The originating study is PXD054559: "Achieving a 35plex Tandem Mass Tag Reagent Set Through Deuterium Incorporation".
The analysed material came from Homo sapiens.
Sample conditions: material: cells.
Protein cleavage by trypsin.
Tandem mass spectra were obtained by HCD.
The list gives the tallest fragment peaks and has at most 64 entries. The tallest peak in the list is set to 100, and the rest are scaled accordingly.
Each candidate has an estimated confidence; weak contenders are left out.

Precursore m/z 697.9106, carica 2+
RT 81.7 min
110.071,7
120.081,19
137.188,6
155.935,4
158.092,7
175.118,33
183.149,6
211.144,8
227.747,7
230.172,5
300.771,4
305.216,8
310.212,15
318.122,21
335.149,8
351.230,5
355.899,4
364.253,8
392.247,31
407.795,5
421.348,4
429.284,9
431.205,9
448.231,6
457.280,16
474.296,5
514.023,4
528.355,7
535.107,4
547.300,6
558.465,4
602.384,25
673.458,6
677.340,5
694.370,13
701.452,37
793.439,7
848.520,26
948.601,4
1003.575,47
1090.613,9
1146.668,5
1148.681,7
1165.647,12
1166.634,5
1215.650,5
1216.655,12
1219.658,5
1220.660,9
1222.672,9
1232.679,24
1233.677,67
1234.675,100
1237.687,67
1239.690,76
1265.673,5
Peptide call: (tmtpro)-SPLVFVLC(cam)R
Reliability: 0.99
Modifications: a TMTpro tag on the N-terminus and carbamidomethylation on C8
Calculated mass: 1393.8076 Da
Matched intensity: 40%
Bonds covered: 7 of 8
Protein: Uncharacterized protein C2orf72 (C2orf72, A6NCS6)
Residues: 104-112
Protein's organism: Homo sapiens
Neutral mass: 1393.807 Da
Stretches of unproven order: P2-L3
Fragment ions: 120.08 is immonium F, 158.09 is y1-17, 175.12 is y1, 305.22 is tag ion, 310.21 is int PLV, 318.12 is y2-17, 335.15 is y2, 364.25 is a1, 392.25 is b1, 431.21 is y3-17, 448.23 is y3, 457.28 is int PLVF, 547.30 is y4, 602.38 is b3, 673.46 is a4, 677.34 is y5-17, 694.37 is y5, 701.45 is b4, 793.44 is y6, 848.52 is b5, 1003.58 is y8